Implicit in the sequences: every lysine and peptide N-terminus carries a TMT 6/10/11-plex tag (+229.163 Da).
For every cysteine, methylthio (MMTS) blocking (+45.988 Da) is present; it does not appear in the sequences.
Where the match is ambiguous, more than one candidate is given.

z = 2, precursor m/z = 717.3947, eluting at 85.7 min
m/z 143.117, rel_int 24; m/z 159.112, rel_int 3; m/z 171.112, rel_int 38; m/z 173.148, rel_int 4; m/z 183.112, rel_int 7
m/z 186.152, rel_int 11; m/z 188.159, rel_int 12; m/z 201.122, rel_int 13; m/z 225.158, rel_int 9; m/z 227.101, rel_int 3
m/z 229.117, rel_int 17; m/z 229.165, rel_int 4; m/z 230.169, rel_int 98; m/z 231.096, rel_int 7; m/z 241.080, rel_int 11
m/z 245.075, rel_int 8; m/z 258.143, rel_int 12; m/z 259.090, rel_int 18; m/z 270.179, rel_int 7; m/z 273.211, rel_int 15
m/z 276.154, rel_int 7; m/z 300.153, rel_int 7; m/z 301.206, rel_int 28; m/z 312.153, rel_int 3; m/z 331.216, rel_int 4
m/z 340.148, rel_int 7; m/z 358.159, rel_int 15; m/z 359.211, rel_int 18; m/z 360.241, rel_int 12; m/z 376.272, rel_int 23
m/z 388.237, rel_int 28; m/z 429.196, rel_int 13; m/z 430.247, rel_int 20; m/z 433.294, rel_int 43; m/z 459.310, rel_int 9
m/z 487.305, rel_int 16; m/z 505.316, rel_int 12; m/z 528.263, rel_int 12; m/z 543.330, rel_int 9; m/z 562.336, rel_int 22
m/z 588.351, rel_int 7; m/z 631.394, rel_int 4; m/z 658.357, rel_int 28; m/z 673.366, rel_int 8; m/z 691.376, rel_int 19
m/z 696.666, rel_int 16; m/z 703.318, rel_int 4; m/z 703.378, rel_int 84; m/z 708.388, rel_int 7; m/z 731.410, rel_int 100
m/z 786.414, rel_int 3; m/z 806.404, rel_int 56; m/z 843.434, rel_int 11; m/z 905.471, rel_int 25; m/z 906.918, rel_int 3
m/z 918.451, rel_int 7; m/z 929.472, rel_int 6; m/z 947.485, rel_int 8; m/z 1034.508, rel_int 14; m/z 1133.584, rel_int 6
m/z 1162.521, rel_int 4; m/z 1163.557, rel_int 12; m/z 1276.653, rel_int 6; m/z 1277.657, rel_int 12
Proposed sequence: ASVTDPEEK
P(correct): 0.99
Formula: C56[13C]8H106N12[15N]2O22
Calculated monoisotopic mass: 1432.7815 Da
Precursor mass error: -4.7 ppm
Backbone bonds with an ion: 7 of 8
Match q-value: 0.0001
Taxon: Rattus norvegicus
Observed mass: 1432.775 Da
Fragment ions: 731.410 y4, 230.169 tag ion, 703.378 b5, 388.237 b2, 301.206 b1, 376.272 y1, 487.305 b3, 273.211 a1, 505.316 y2, 360.241 a2, 459.310 a3, 947.485 y6, 708.388 precursor-H2O++, 588.351 b4, 1133.584 y8, 929.472 b7

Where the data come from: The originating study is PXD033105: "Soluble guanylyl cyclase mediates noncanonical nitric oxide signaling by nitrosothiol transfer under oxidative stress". Species listed for the study: Mus musculus and Rattus norvegicus. enzyme=trypsin. Mass spectrometer: Q Exactive HF.